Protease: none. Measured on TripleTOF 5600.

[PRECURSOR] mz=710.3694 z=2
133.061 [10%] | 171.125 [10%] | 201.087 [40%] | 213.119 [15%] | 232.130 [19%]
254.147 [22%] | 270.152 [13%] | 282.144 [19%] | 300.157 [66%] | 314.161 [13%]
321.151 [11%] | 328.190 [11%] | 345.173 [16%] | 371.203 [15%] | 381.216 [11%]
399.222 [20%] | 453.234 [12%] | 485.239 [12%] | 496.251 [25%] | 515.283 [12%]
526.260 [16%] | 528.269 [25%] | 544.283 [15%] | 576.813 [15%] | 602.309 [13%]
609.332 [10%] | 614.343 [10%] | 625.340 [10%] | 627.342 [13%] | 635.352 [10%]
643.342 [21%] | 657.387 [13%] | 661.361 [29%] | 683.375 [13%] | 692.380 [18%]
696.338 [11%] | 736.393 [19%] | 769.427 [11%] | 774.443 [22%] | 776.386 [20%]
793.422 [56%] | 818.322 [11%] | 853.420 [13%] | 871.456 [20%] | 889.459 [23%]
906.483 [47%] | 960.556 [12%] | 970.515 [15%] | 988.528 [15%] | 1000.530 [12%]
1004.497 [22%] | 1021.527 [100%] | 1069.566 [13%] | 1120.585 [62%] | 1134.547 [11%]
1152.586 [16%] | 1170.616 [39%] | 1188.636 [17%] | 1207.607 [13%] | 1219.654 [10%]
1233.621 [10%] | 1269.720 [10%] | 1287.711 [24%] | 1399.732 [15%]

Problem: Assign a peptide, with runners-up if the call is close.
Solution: EAVVDLGKTSSTVN, probability 99%

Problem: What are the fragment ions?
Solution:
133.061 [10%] [y1] | 171.125 [10%] [?] | 201.087 [40%] [b2] | 213.119 [15%] [?] | 232.130 [19%] [y2]
254.147 [22%] [?] | 270.152 [13%] [?] | 282.144 [19%] [b3-H2O] | 300.157 [66%] [b3] | 314.161 [13%] [?]
321.151 [11%] [?] | 328.190 [11%] [internal VDL] | 345.173 [16%] [?] | 371.203 [15%] [?] | 381.216 [11%] [b4-H2O]
399.222 [20%] [b4] | 453.234 [12%] [?] | 485.239 [12%] [?] | 496.251 [25%] [b5-H2O] | 515.283 [12%] [?]
526.260 [16%] [?] | 528.269 [25%] [?] | 544.283 [15%] [b11^2] | 576.813 [15%] [?] | 602.309 [13%] [?]
609.332 [10%] [b6-H2O] | 614.343 [10%] [?] | 625.340 [10%] [?] | 627.342 [13%] [b6] | 635.352 [10%] [b13-H2O^2]
643.342 [21%] [?] | 657.387 [13%] [?] | 661.361 [29%] [?] | 683.375 [13%] [?] | 692.380 [18%] [?]
696.338 [11%] [?] | 736.393 [19%] [y7] | 769.427 [11%] [?] | 774.443 [22%] [?] | 776.386 [20%] [y8-NH3]
793.422 [56%] [y8] | 818.322 [11%] [?] | 853.420 [13%] [?] | 871.456 [20%] [?] | 889.459 [23%] [y9-NH3]
906.483 [47%] [y9] | 960.556 [12%] [?] | 970.515 [15%] [?] | 988.528 [15%] [?] | 1000.530 [12%] [b10]
1004.497 [22%] [y10-NH3] | 1021.527 [100%] [y10] | 1069.566 [13%] [b11-H2O] | 1120.585 [62%] [y11] | 1134.547 [11%] [?]
1152.586 [16%] [?] | 1170.616 [39%] [b12-H2O] | 1188.636 [17%] [b12] | 1207.607 [13%] [?] | 1219.654 [10%] [y12]
1233.621 [10%] [?] | 1269.720 [10%] [?] | 1287.711 [24%] [b13] | 1399.732 [15%] [?]